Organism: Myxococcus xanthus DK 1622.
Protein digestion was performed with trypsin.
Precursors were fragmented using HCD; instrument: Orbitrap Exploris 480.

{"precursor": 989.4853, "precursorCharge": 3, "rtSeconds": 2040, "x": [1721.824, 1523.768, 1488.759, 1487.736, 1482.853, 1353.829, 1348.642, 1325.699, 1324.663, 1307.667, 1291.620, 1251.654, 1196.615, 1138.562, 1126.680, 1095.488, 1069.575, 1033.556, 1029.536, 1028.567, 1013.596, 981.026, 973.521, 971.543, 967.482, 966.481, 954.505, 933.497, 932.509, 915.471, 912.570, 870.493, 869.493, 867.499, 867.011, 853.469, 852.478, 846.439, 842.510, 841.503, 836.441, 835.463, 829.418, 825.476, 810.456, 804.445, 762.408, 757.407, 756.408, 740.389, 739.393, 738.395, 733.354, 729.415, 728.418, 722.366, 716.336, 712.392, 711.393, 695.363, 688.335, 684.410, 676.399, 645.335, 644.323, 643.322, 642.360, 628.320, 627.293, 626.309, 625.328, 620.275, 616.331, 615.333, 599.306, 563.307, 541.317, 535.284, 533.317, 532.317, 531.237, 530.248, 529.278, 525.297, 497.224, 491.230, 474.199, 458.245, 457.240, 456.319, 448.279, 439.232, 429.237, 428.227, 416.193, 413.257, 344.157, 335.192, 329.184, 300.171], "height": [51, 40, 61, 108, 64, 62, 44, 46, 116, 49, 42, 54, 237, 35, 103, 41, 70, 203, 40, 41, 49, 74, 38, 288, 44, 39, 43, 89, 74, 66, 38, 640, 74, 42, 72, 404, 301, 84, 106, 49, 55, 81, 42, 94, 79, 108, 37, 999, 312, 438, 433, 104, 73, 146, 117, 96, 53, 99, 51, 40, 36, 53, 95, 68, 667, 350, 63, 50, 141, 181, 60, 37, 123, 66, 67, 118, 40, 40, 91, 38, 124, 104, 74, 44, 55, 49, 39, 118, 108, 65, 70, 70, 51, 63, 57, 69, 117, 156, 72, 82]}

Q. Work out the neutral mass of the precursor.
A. M = (m/z − 1.00728) × 3 = 2965.434 Da.

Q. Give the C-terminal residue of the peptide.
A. K = lysine.

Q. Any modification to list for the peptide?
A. Yes, it is modified: oxidation on M14.

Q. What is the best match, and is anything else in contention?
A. AFSNAELLSLQASM(ox)YQYTQQLDLTSK 99%

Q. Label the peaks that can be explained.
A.
  335.19 y3
  448.28 y4
  458.25 y8-NH3++
  474.20 b5-NH3
  491.23 b5
  563.31 y5
  620.28 b6
  676.40 y6
  716.34 b7-NH3
  733.35 b7
  804.45 y7
  829.42 b8-NH3
  846.44 b8
  915.47 b9-H2O
  932.51 y8
  1029.54 b10-NH3
  1033.56 y9
  1196.62 y10
  1307.67 y11-NH3
  1324.66 y11
  1487.74 y12
  1721.82 y14
Likely co-fragmented peptide: MDIHENILTAIGNTPLVK (2+, m/z 990.04): y4 456.32, b8 966.48, y10 1013.60, y11 1126.68, b10 1138.56, y14 1482.85, b14 1523.77